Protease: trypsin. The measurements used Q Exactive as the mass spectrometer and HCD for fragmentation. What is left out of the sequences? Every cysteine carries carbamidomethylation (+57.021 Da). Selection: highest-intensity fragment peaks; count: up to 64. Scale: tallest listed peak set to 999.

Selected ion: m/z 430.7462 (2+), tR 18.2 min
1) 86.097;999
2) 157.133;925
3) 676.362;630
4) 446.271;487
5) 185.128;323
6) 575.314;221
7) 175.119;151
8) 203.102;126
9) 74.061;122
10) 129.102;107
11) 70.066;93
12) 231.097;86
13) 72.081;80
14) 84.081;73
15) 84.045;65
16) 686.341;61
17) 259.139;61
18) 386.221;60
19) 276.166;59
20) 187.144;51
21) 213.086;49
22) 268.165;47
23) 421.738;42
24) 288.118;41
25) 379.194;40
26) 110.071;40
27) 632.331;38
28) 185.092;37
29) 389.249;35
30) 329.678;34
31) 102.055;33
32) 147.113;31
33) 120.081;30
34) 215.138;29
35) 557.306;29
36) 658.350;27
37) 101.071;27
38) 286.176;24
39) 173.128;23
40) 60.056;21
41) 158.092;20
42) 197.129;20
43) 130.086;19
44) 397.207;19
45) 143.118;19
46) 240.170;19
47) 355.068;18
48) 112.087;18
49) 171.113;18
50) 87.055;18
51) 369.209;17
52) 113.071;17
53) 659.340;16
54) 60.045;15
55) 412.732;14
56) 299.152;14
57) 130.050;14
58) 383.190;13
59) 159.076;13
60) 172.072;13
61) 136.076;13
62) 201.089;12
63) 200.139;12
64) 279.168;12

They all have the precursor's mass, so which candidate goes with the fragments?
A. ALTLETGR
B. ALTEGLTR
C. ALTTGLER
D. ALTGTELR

Option B: ALTEGLTR. Matches among the b and y ions: 5 for A, 8 for B, 5 for C and 5 for D.

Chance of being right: 99%
Assigned peaks:
  74.06 imm(T)
  84.05 imm(E-H2O)
  86.10 imm(L/I)
  102.06 imm(E)
  112.09 imm(R-NH3)
  143.12 int. GL-CO
  157.13 a2+
  158.09 y1-NH3+
  171.11 int. GL
  175.12 y1+
  185.13 b2+
  187.14 int. LT-CO
  197.13 int. LT-H2O
  203.10 int. TE-CO
  213.09 int. TE-H2O
  215.14 int. LT
  231.10 int. TE
  259.14 y2-NH3+
  268.17 b3-H2O+
  276.17 y2+
  286.18 b3+
  288.12 int. TEG
  329.68 y6-H2O++
  386.22 y7-H2O++
  389.25 y3+
  397.21 b4-H2O+
  421.74 parent-H2O++
  446.27 y4+
  557.31 y5-H2O+
  575.31 y5+
  658.35 y6-H2O+
  659.34 y6-NH3+
  676.36 y6+